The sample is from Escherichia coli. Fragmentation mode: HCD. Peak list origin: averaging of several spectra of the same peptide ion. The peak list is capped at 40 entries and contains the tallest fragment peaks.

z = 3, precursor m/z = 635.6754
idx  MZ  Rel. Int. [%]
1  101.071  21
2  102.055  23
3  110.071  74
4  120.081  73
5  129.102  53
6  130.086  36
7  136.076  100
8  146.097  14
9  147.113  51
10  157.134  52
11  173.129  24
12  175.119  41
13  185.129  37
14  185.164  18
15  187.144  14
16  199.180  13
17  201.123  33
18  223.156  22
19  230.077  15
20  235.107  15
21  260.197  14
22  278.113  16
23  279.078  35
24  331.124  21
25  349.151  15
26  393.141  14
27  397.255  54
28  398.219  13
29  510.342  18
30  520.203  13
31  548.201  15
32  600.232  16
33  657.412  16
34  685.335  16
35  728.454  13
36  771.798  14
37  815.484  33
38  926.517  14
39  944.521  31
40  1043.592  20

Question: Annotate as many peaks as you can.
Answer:
102.055	E immonium
110.071	H immonium
120.081	F immonium
129.102	y1-H2O
130.086	y1-NH3
136.076	Y immonium
147.113	y1
157.134	a2
185.129	b2
230.077	internal DN
235.107	internal YA
260.197	y2
278.113	internal NY
331.124	internal TDN
349.151	internal NYA
393.141	internal DNY
397.255	y3
398.219	internal FLH
510.342	y4
657.412	y5
728.454	y6
815.484	y7
926.517	y8-H2O
944.521	y8
1043.592	y9

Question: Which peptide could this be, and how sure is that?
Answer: IATDNYALVESAFLHLK (prob. 99%)

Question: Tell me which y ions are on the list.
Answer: y1, y2, y3, y4, y5, y6, y7, y8 and y9.

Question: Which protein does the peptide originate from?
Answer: Xylose operon regulatory protein (xylR, P0ACI3), residues 99 to 115.

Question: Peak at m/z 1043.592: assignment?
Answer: You are looking at y9 at m/z 1043.592, which corresponds to the last 9 residues (VESAFLHLK), charge 1+.

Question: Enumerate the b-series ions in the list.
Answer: b2.